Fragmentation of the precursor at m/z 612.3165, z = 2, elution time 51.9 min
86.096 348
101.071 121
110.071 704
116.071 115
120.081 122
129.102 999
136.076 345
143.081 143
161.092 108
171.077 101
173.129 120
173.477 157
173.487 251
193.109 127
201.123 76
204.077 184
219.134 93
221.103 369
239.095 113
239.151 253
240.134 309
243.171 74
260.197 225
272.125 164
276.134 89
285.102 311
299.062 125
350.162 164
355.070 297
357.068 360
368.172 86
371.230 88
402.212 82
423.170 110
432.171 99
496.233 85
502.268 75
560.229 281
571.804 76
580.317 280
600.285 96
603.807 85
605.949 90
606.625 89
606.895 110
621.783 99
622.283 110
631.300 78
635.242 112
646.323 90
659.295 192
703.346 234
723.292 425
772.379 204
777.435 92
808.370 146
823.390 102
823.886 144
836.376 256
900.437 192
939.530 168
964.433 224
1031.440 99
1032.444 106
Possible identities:
#1 HM(+15.99)FQYIQKL 0.99
PTMs: oxidation on M2; Formula: C57H86N14O14S; Monoisotopic mass: 1222.6169 Da; Mass error: +1.3 ppm; Bond coverage: 6 of 8; Source protein: Insulin-degrading enzyme (IDE, P14735); Residues: 393-401; Neutral mass: 1222.618 Da
What each peak is: {"260.197": "y2", "939.530": "y7", "285.102": "b2", "432.171": "b3", "560.229": "b4", "723.292": "b5", "836.376": "b6", "964.433": "b7", "243.171": "y2-NH3", "371.230": "y3-NH3", "221.103": "b2-CH4SO", "368.172": "b3-CH4SO", "496.233": "b4-CH4SO", "659.295": "b5-CH4SO", "772.379": "b6-CH4SO", "900.437": "b7-CH4SO", "580.317": "prec-CH4SO²⁺", "603.807": "prec-NH3²⁺", "423.170": "M(+15.99)FQ internal", "86.096": "imm(L/I)", "101.071": "imm(Q)", "110.071": "imm(H)", "120.081": "imm(F)", "136.076": "imm(Y)"}

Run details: Origin (species): Homo sapiens. The sample: run type: fraction series; strain: SK-N-MC expressing HLA-A*02:01; material: cells; health: Ewing sarcoma; treatment: interferon gamma; dose: 100 IU/mL; time: 24 h; extract: HLA class I peptides (bb7.2 immunoprecipitation); fraction: 4. The peptides were measured without protease digestion. Acquisition: HCD on Orbitrap Fusion.